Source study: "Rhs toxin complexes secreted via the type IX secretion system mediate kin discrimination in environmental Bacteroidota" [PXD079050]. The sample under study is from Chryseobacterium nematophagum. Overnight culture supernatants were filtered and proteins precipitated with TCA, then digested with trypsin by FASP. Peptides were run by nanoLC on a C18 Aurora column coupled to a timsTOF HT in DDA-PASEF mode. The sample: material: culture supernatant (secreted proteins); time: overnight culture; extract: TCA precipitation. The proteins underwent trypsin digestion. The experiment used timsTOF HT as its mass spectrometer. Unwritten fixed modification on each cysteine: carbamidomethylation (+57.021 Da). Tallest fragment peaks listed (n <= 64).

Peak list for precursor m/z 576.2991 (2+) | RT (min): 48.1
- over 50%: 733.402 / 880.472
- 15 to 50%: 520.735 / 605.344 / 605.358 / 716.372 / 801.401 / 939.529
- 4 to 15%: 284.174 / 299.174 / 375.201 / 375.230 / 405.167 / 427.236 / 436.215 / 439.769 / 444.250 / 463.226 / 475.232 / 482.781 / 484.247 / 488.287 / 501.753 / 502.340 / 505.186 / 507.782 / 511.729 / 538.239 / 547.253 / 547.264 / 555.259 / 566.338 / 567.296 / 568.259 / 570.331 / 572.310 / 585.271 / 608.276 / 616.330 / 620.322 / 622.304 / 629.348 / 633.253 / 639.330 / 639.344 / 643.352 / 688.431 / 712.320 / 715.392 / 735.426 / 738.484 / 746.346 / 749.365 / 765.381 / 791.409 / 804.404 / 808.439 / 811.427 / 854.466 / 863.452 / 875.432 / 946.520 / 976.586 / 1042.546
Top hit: GDVFQMVLSR
How sure: 0.90
Chemical formula: C50H82N14O15S | Precursor error: +2.7 ppm | Matched intensity: 35% | Cleavages seen: 4 of 9 | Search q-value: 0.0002 | Stretches of unproven order: G1-V3, M6-V7, L8-R10
Fragment annotation: y3 375.230 | y5 605.344 | y6 733.402 | y7 880.472 | b5 547.253 | y6-H2O 715.392 | y6-NH3 716.372 | y7-NH3 863.452 | precursor-H2O++ 567.296 | internal-VFQ 375.201